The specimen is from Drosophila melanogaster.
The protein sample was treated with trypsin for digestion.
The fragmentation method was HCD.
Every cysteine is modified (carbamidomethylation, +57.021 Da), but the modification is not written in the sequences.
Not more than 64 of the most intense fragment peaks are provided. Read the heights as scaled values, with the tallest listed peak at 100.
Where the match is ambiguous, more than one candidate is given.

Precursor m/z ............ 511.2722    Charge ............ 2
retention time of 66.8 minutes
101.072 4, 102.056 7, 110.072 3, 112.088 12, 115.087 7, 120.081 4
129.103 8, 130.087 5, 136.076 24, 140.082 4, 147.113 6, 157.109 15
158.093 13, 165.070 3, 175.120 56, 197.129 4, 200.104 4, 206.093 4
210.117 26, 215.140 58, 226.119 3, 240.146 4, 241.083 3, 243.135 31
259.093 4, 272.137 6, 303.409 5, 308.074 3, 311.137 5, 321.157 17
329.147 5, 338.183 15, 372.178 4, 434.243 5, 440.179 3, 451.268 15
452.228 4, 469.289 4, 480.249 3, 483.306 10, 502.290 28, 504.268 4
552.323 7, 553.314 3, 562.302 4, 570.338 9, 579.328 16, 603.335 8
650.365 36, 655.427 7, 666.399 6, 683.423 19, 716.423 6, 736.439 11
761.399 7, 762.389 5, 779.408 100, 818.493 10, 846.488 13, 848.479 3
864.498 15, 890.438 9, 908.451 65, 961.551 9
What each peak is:
- 101.072: Imm-Q
- 102.056: Imm-E
- 112.088: Imm-R-NH3
- 136.076: Imm-Y
- 157.109: y1-H2O
- 158.093: y1-NH3
- 175.120: y1
- 200.104: AQ internal
- 215.140: a2
- 241.083: EE-H2O internal
- 243.135: b2
- 259.093: EE internal
- 311.137: EAQ-H2O internal
- 321.157: y2-NH3
- 329.147: EAQ internal
- 338.183: y2
- 372.178: b3
- 434.243: y3-NH3
- 451.268: y3
- 562.302: y4-NH3
- 579.328: y4
- 650.365: y5
- 761.399: y6-H2O
- 779.408: y6
- 890.438: y7-H2O
- 908.451: y7
Top candidate: IEEAQIYR
ID confidence: 0.99
Competing matches: nothing close
Modifications: none | Elemental formula: C45H72N12O15 | Error: +5.7 ppm | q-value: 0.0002 | Protein match: Nitrilase and fragile histidine triad fusion protein NitFhit (NitFhit, O76464) | Organism: Drosophila melanogaster | Precursor neutral mass: 1020.530 Da
Probable second peptide in the scan: RQAITLYR/2 at m/z 510.80, with b4 469.289, b5 570.338, b6 683.423, y6 736.439, b7 846.488, y7 864.498